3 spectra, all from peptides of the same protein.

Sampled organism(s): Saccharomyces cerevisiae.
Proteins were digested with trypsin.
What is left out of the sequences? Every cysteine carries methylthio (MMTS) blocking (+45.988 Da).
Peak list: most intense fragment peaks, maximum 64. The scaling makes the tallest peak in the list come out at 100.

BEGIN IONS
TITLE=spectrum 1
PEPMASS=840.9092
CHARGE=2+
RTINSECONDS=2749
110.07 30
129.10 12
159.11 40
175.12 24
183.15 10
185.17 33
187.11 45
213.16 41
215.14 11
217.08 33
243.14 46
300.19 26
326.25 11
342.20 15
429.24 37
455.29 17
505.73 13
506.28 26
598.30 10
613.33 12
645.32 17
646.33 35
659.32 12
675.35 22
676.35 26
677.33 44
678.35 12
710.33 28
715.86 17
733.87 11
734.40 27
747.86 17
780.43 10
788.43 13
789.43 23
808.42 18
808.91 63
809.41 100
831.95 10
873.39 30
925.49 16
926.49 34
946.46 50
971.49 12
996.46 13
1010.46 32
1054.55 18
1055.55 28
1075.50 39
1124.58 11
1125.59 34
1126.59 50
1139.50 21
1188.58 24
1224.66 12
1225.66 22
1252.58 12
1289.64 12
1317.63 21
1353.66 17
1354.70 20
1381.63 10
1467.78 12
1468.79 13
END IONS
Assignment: SVIELEHYGM(+15.99)PFSR, 99%
Marked peaks:
imm. H 110.07
a2+ 159.11
y1+ 175.12
b2+ 187.11
b3+ 300.19
int(VIE) 342.20
b4+ 429.24
int(VIEL) 455.29
y8++ 505.73
y4+ 506.28
y6-CH4SO+ 646.33
y6+ 710.33
y12-CH4SO++ 715.86
y12++ 747.86
a7+ 780.43
b7+ 808.42
prec-CH4SO++ 808.91
prec-CH4SO++ M+1 809.41
y7+ 873.39
y8-CH4SO+ 946.46
b8+ 971.49
y8+ 1010.46
y9-CH4SO+ 1075.50
y9+ 1139.50
y10-CH4SO+ 1188.58
y10+ 1252.58
y11-CH4SO+ 1317.63
y11+ 1381.63

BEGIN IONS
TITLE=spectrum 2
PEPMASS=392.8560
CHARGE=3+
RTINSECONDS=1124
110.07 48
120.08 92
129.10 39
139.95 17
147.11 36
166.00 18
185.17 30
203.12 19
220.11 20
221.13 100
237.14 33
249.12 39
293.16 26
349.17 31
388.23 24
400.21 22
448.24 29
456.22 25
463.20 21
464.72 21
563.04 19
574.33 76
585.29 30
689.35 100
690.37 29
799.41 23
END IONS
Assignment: TFEDVHVSDK, 99%
Marked peaks:
imm. H 110.07
imm. F 120.08
y1-H2O+ 129.10
y1+ 147.11
a2+ 221.13
int(VH) 237.14
b2+ 249.12
y5++ 293.16
y3+ 349.17
y7++ 400.21
y4+ 448.24
y8++ 464.72
y5+ 585.29
y7+ 799.41

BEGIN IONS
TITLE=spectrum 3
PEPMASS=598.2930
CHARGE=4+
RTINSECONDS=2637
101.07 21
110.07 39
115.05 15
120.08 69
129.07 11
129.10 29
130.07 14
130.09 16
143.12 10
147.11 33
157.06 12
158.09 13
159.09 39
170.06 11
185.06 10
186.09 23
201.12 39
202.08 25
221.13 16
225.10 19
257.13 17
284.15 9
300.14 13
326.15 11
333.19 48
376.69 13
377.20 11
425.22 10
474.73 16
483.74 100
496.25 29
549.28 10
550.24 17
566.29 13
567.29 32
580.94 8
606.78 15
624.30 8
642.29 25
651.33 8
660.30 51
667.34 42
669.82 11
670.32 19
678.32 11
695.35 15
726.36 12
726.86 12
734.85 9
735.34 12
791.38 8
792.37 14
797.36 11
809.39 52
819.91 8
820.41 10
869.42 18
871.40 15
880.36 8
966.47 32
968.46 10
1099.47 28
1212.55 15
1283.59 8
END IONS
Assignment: SHTVAAQGGINAALGNMHPDDWK, 90%
Marked peaks:
imm. Q 101.07
imm. H 110.07
int(GG) 115.05
y1-H2O+ 129.10
y1-NH3+ 130.09
y1+ 147.11
int(QG-CO) 158.09
imm. W 159.09
int(QG) 186.09
int(TV) 201.12
b2+ 225.10
int(AQG) 257.13
b6++ 284.15
b3+ 326.15
y2+ 333.19
b8++ 376.69
b4+ 425.22
b5+ 496.25
b6-H2O+ 549.28
y9++ 550.24
b6+ 567.29
y10++ 606.78
y11++ 642.29
y5+ 660.30
b7-NH3+ 678.32
b7+ 695.35
y13++ 734.85
b8-NH3+ 735.34
y14++ 791.38
b9-NH3+ 792.37
y6+ 797.36
b9+ 809.39
y9+ 1099.47
y10+ 1212.55
y11+ 1283.59

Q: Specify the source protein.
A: Succinate dehydrogenase [ubiquinone] flavoprotein subunit 2, mitochondrial (YJL045W, P47052).

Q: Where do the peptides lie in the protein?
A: SHTVAAQGGINAALGNMHPDDWK (83-105), SVIELEHYGMPFSR (134-147), TFEDVHVSDK (532-541).

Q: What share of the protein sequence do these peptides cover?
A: Of 634 residues, they cover 47 (7%).